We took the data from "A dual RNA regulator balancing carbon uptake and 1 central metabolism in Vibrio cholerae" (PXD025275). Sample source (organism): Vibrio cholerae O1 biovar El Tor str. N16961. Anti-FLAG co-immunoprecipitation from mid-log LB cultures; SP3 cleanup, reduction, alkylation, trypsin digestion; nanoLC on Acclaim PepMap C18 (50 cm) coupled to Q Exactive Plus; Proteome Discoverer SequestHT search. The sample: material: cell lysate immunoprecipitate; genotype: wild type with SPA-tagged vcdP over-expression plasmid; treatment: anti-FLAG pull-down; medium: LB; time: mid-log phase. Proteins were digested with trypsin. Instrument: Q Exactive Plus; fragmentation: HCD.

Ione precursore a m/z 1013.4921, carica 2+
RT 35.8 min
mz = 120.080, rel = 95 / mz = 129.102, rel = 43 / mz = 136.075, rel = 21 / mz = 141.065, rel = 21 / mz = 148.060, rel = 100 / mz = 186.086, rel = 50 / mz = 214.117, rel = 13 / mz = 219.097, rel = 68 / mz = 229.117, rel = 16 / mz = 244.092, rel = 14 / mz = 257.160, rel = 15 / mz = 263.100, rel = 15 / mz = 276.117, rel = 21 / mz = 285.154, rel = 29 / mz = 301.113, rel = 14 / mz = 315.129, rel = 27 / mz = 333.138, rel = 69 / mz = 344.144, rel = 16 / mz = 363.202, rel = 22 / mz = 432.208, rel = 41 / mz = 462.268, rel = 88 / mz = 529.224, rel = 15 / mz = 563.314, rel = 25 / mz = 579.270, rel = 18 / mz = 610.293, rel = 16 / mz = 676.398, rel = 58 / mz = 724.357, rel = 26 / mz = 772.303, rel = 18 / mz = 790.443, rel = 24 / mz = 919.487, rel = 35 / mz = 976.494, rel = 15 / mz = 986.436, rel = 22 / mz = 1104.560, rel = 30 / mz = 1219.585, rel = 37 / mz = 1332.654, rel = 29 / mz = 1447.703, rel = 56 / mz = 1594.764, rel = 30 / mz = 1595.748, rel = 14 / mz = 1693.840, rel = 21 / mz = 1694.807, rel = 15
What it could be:
1. KAYVTLNEGQDLDFVGGAE (0.99)
Molecular formula: C89H136N22O32; Precursor error: +0.3 ppm; Protein's organism: Vibrio cholerae; Precursor neutral mass: 2024.970 Da
Interpreted peaks:
148.06	y1
219.10	y2
276.12	y3
333.14	y4
432.21	y5
579.27	y6
363.20	b3
462.27	b4
563.31	b5
676.40	b6
790.44	b7
919.49	b8
976.49	b9
1104.56	b10
1219.59	b11
610.29	b11++
1332.65	b12
1447.70	b13
724.36	b13++
1594.76	b14
1693.84	b15
315.13	y4-H2O
186.09	internal GQ
214.12	internal VGG
229.12	internal DL
244.09	internal NE
263.10	internal DF
285.15	internal VGGA
301.11	internal NEG
344.14	internal DLD
120.08	Imm-F
136.08	Imm-Y